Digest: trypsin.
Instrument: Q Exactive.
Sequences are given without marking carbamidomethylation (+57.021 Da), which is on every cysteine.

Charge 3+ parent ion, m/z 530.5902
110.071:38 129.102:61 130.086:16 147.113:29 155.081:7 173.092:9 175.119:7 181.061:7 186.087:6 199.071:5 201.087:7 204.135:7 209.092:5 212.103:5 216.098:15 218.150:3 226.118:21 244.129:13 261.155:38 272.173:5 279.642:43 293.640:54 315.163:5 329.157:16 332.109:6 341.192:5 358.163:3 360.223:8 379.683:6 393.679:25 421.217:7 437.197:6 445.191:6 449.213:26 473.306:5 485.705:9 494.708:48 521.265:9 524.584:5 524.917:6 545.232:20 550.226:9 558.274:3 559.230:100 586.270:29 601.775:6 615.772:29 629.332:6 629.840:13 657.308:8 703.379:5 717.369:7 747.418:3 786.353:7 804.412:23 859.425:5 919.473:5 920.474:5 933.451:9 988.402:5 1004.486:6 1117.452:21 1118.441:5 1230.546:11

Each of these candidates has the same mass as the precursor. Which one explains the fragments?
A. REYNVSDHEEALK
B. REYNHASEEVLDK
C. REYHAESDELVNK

C fits best. The number of matched b and y ions is 2 for A, 2 for B and 22 for C.

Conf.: 0.99
Fragment ions: Imm-H = 110.07, y1-H2O = 129.10, y1-NH3 = 130.09, y1 = 147.11, AE-CO internal = 173.09, AE internal = 201.09, y2-NH3 = 244.13, y2 = 261.16, b4(2+) = 293.64, b5(2+) = 329.16, ESD internal = 332.11, y3 = 360.22, b6(2+) = 393.68, a3 = 421.22, b7(2+) = 437.20, SDEL internal = 445.19, b3 = 449.21, y4 = 473.31, b8-H2O(2+) = 485.71, b8(2+) = 494.71, precursor-H2O(3+) = 524.58, precursor-NH3(3+) = 524.92, b9-H2O(2+) = 550.23, a4 = 558.27, b9(2+) = 559.23, b4 = 586.27, b10(2+) = 615.77, b5 = 657.31, y6 = 717.37, b6 = 786.35, y7 = 804.41, y8 = 933.45, b8 = 988.40, y9 = 1004.49, b9 = 1117.45, b10 = 1230.55